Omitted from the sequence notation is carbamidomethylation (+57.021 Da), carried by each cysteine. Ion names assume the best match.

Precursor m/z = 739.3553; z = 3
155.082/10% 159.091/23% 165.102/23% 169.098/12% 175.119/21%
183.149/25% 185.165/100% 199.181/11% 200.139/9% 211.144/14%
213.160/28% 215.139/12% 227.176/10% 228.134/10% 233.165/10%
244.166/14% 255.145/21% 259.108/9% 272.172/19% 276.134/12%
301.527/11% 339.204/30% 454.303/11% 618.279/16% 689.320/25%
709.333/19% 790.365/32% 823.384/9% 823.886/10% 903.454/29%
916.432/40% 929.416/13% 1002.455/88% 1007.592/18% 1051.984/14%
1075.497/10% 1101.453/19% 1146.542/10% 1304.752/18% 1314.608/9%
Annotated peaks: 175.119 y1, 272.172 y2, 618.279 y4, 689.320 y5, 790.365 y6, 903.454 y7, 1075.497 y9, 1146.542 y10, 709.333 y12^2+, 823.384 y14^2+, 916.432 y15^2+, 1002.455 y17^2+, 1051.984 y18^2+, 213.160 b2, 255.145 y2-NH3, 185.165 a2, 215.139 int LT, 159.091 immonium W, 823.886 y14^2+ 13C
Interpretation: LVGDWIDRDAGDLTACWPR (secure)
Elemental formula: C97H146N28O30S
Theoretical neutral mass: 2215.0480 Da
Bonds covered: 13 of 18
Protein match: Amidohydrolase family protein (OGH68_08100, A0ABY6I397)
Protein positions: 150-168

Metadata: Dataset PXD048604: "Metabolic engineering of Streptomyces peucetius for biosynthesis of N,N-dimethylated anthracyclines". Sampled organism(s): Streptomyces peucetius subsp. caesius. Cleaved with trypsin. Acquisition: HCD on Q Exactive HF.